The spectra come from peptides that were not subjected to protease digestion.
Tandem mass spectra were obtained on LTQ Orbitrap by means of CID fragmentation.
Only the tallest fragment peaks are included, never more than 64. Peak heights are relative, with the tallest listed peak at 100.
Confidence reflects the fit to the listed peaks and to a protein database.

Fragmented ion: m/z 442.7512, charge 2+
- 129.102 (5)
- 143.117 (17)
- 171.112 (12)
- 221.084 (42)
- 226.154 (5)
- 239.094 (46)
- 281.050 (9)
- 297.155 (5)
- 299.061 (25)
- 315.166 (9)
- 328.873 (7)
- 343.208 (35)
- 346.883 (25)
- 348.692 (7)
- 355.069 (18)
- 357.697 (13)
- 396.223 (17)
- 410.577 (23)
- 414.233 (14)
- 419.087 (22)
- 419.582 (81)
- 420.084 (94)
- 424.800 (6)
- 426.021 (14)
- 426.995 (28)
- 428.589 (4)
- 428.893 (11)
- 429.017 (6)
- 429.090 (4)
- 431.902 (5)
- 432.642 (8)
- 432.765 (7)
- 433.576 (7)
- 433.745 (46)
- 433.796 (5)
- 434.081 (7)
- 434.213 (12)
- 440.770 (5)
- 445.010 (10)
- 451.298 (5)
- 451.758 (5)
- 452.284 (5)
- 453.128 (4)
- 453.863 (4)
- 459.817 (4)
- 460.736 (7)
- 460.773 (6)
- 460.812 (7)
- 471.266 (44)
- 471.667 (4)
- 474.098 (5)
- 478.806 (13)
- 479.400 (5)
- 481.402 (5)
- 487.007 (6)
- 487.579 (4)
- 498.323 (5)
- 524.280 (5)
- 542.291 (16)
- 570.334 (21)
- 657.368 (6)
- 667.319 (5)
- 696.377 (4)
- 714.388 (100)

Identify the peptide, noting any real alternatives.
LGGSRGAPGL
Match confidence: 98%

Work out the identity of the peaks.
y5 (414.233), y6 +R (570.334), y7 +S (657.368), y8 +G (714.388), y8++ (357.697), b2 +LG (171.112), b4 +GS (315.166), b5 +R (471.266), b8 +GAP (696.377), b8++ (348.692), b4-H2O (297.155), a2 (143.117), precursor-H2O++ (433.745)

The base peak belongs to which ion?
Peak at m/z 714.388, assigned y8: the last 8 residues (GSRGAPGL), charge 1+.

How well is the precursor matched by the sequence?
Calc. m/z 442.7511, error +0.3 ppm.

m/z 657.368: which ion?
The ion y7 gives the peak at m/z 657.368; it corresponds to the last 7 residues (SRGAPGL), charge 1+.

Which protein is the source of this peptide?
DDB1- and CUL4-associated factor 4 (DCAF4, Q8WV16), residues 472 to 481.